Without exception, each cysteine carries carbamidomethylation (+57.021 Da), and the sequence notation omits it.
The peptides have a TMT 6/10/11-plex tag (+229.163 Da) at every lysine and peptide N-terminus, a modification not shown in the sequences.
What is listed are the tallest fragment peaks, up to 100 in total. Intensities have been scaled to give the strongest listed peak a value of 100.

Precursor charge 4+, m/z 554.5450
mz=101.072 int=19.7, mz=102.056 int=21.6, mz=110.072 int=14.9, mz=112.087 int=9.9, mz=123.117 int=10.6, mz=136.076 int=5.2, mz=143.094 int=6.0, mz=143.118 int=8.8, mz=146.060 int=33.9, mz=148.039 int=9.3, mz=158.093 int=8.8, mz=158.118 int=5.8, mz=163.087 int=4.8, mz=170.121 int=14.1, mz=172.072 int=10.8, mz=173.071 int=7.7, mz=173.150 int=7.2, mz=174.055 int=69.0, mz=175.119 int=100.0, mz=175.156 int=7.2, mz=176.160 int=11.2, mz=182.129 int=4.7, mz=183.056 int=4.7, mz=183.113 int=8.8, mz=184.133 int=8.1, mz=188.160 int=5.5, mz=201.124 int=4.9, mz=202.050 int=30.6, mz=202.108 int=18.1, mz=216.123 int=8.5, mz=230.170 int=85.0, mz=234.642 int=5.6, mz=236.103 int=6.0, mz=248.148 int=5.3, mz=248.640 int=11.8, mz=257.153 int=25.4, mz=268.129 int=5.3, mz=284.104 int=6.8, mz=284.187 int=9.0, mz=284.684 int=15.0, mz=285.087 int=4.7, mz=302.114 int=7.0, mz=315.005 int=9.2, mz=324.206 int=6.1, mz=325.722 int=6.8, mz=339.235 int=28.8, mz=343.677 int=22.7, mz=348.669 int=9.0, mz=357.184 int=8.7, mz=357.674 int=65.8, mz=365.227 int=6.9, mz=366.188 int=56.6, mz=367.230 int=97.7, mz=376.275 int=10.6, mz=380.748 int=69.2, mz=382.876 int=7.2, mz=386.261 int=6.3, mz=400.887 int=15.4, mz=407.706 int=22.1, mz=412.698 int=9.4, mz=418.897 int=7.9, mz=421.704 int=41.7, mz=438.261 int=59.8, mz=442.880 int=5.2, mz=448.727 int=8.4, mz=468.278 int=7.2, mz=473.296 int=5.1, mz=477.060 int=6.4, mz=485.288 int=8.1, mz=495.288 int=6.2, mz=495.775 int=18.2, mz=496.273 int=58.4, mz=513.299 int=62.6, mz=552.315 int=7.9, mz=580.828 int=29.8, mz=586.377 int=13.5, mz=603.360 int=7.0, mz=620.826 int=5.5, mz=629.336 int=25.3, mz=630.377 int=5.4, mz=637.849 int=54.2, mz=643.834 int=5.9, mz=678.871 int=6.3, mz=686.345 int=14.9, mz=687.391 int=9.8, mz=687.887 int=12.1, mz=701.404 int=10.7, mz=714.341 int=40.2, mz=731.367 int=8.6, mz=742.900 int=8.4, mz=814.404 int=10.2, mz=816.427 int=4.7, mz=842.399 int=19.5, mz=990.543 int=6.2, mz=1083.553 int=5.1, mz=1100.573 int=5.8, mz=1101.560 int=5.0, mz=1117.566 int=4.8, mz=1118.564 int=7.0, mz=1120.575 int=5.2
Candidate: HEW[+31.9898]QVNGLDDIKDR - strong
Modifications: dioxidation on W3 | Elemental formula: C90[13C]8H153N25[15N]2O31 | Monoisotopic mass: 2214.1435 Da | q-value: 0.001 | Protein's organism: Mus musculus
Annotation:
101.07,Imm-Q
102.06,Imm-E
110.07,Imm-H
112.09,Imm-R-NH3
158.09,y1-NH3
172.07,int. NG
175.12,y1
230.17,whole tag
248.64,b2 2+
324.21,y3 2+
339.24,a1
348.67,b3-H2O 2+
357.67,b3 2+
367.23,b1
380.75,y4 2+
412.70,b4-H2O 2+
421.70,b4 2+
438.26,y5 2+
468.28,a2
473.30,int. KD
495.78,y6 2+
496.27,b2
552.32,y7 2+
580.83,y8 2+
586.38,int. DIK
629.34,y9-NH3 2+
630.38,y3-NH3
637.85,y9 2+
678.87,y10-NH3 2+
686.35,a3
701.40,int. DDIK
714.34,b3
742.90,y11-NH3 2+
814.40,a4
842.40,b4
990.54,y6

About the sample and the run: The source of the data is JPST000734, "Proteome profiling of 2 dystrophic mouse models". Taxon: Mus musculus. Conditions of this sample: strain: C57BL/6 background; material: tibialis anterior muscle; health: mixed: healthy and Duchenne muscular dystrophy models; time: 16 weeks of age; multiplexed genotypes: wild type, mdx, mdx52 (3 mice each); fraction: IEF fraction 63. Proteolysis: trypsin. The fragmentation method was HCD, and the measurements were made on Q Exactive.